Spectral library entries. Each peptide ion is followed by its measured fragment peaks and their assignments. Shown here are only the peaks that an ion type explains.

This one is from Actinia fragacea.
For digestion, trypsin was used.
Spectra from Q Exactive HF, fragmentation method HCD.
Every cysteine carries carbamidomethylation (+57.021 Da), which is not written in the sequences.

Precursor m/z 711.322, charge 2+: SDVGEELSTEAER
102.0549	9	immonium E
129.1017	16	VG-CO internal
157.0965	12	VG internal
159.0758	8	GE-CO internal
175.0705	7	a2
175.1181	26	y1
187.0703	19	GE internal
203.0652	34	b2
284.1228	13	b3-H2O
286.1383	7	VGE internal
302.1329	14	b3
316.1121	12	GEE internal
359.1543	10	b4
375.1962	12	y3
415.1800	7	VGEE internal
470.1850	7	b5-H2O
488.1966	6	b5
504.2394	10	y4
605.2842	22	y5
617.2375	8	b6
692.3160	84	y6
805.4001	62	y7
916.4329	10	y8-H2O
934.4418	70	y8
1063.4871	23	y9
1102.4916	7	y10-H2O
1120.5139	100	y10
1219.5768	8	y11
Estimated confidence: 0.99

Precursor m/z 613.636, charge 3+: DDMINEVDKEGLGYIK
102.0556	15	immonium E
104.0534	100	immonium M
129.1026	52	y1-H2O
130.0866	23	y1-NH3
136.0760	51	immonium Y
147.1132	44	y1
203.0666	45	a2
216.0986	17	NE-CO internal
219.0804	7	DM-CO internal
226.0828	15	NE-H2O internal
228.1346	22	IN internal
231.0615	62	b2
244.0933	47	NE internal
247.0755	9	DM internal
260.1974	16	y2
334.1076	7	a3
343.1611	11	NEV internal
344.0908	12	b3-H2O
357.1773	17	INE internal
359.1746	7	MIN internal
362.1018	27	b3
480.2809	14	y4
488.2159	8	MINE internal
511.7807	8	y9++
561.3147	14	y10++
650.3891	24	y6
674.3430	13	y12-NH3++
682.8564	43	y12++
683.3567	48	y12++ isotope
739.3977	33	y13++
779.4293	16	y7
804.9196	18	y14++
907.5217	16	y8
1022.5510	34	y9
1121.6168	20	y10
Estimated confidence: 0.99

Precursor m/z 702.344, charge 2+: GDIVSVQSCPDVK
101.0708	8	immonium Q
129.1017	19	y1-H2O
147.1119	12	y1
246.1800	16	y2
258.1435	20	a3
286.1382	74	b3
312.1535	100	PDV internal
328.1848	40	DIV internal
357.2108	14	a4
385.2057	11	b4
440.2479	16	y4-H2O
454.2262	11	b5-H2O
458.2581	58	y4
618.2875	16	y5
705.3187	29	y6
815.3685	8	y7-H2O
816.3515	20	y7-NH3
833.3724	30	y7
932.4436	24	y8
1019.4766	83	y9
1118.5439	18	y10
Estimated confidence: 0.99